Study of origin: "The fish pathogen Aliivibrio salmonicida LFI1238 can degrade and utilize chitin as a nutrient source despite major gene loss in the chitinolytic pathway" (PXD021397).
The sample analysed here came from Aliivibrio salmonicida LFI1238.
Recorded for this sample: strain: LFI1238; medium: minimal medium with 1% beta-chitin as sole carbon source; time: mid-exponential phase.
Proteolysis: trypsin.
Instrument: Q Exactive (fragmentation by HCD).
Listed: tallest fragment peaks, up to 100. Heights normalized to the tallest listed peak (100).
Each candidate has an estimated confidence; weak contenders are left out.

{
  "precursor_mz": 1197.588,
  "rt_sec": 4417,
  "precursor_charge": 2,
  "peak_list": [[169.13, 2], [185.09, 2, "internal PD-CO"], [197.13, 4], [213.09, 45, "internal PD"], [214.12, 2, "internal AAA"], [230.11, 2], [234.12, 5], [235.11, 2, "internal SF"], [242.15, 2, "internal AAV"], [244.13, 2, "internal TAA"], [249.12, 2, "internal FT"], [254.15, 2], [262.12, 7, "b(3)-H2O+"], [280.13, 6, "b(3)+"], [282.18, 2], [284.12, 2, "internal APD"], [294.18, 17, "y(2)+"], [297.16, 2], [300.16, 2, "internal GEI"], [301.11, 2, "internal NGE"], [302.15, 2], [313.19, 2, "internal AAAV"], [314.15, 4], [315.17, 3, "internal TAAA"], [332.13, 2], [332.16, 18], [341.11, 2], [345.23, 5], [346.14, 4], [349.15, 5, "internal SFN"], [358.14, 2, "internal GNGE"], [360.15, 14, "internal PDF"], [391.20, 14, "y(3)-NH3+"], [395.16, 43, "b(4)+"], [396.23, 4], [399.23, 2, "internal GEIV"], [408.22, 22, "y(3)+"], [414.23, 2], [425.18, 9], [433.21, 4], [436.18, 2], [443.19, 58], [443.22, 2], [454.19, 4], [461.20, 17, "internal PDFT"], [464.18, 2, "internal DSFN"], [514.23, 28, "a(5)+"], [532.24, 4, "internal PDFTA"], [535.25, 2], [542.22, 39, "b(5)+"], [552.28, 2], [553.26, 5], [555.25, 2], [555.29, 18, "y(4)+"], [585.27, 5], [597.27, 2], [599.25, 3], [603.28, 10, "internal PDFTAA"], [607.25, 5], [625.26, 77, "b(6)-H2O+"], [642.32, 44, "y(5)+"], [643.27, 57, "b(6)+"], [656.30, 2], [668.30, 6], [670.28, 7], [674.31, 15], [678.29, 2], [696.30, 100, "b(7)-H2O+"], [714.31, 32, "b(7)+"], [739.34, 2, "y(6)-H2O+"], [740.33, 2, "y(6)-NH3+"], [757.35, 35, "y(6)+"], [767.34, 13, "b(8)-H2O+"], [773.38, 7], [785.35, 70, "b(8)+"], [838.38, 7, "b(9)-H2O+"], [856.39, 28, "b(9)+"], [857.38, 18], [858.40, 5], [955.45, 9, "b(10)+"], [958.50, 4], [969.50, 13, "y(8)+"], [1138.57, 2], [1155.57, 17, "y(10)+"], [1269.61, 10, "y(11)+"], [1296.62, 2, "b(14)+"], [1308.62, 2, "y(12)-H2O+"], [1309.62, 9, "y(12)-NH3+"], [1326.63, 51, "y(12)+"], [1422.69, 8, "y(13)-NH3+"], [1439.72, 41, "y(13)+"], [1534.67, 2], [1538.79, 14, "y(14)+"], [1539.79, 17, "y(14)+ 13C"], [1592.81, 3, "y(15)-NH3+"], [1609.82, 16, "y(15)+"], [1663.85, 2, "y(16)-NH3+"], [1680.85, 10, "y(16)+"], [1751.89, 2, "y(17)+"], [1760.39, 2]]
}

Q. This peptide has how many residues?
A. A total of 23 residues.

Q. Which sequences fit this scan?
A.
1. (-17.03)-QAPDFTAAAVLGNGEIVDSFNFK	0.99